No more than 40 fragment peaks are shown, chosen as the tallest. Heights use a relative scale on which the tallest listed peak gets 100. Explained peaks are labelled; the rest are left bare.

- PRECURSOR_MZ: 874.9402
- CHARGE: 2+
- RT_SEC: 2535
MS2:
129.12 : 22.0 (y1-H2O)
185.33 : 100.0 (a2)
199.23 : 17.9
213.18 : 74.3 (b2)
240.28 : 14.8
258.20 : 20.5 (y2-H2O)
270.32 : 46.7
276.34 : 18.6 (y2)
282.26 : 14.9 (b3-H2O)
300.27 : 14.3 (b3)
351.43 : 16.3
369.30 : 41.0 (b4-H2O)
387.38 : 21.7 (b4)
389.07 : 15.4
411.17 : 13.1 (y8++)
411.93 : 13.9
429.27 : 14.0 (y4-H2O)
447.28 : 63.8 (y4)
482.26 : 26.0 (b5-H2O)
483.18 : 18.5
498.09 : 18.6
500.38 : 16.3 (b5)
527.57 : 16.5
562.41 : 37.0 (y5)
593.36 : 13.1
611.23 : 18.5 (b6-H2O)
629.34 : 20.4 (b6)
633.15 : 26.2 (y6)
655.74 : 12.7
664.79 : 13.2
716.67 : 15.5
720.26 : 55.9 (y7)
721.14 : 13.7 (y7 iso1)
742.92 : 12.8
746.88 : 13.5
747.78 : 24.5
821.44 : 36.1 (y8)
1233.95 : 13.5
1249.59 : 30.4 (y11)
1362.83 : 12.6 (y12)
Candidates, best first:
- VISSIEQK(carb)TSADGNEK - probable, 90%
Modified residues: carbamylation on K8
Molecular formula: C71H121N21O30
Calculated mass: 1747.8588 Da
Error: +4.0 ppm
Bonds covered: 11 of 15
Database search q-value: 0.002
Source protein: 14-3-3 protein gamma (Ywhag, P61982)
Location: 62-77
Neutral mass: 1747.866 Da
Order not fixed by the main ion series: V1-I2, Q7-K8, G13-N14, E15-K16

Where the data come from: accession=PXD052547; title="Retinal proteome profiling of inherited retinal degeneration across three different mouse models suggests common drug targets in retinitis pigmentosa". Organism: Mus musculus. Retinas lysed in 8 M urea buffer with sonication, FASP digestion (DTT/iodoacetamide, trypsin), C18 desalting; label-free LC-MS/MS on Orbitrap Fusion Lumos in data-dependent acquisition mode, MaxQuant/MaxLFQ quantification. Experimental condition: material: retina; genotype: RhoP23H/WT heterozygous; health: retinitis pigmentosa model (autosomal dominant). Digestion was done with trypsin. Which instrument and fragmentation? Orbitrap Fusion Lumos and HCD. Fragment masses are of low resolution, good to about 0.5 m/z.